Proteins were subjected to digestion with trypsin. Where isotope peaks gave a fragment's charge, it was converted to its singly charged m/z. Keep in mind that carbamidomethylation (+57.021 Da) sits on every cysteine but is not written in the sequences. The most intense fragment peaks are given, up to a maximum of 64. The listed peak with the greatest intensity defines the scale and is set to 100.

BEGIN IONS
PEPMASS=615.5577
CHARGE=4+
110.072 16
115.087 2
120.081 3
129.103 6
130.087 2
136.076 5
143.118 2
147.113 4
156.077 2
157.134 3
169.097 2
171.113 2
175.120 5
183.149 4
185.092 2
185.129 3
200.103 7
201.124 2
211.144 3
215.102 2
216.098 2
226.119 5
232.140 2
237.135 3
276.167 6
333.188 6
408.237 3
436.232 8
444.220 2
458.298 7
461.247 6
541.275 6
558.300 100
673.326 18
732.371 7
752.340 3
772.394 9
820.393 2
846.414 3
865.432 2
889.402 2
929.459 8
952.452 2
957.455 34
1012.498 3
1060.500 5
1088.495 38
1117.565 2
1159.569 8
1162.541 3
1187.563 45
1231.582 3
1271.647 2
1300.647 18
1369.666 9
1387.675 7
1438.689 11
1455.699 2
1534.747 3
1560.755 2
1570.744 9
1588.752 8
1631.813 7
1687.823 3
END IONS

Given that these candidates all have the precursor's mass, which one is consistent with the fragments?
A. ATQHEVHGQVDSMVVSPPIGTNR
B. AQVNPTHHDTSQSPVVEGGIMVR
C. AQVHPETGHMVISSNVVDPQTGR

C. b and y ions that find a matching peak: 1 for A, 2 for B and 19 for C.

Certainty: firm, 99%
Fragment assignments:
Imm-H: 110.072
y1: 175.120
b2: 200.103
internal IS: 201.124
internal VD: 215.102
internal PQ: 226.119
y2: 232.140
internal VH: 237.135
y3: 333.188
a4: 408.237
b4: 436.232
y4-NH3: 444.220
y4: 461.247
y5-NH3: 541.275
y5: 558.300
y6: 673.326
y7: 772.394
b8: 820.393
a9: 929.459
b9: 957.455
y19++: 1012.498
a10: 1060.500
b10: 1088.495
y11: 1159.569
b11: 1187.563
b12: 1300.647
b13-H2O: 1369.666
b13: 1387.675
a15: 1560.755
b15-H2O: 1570.744
b15: 1588.752
b16: 1687.823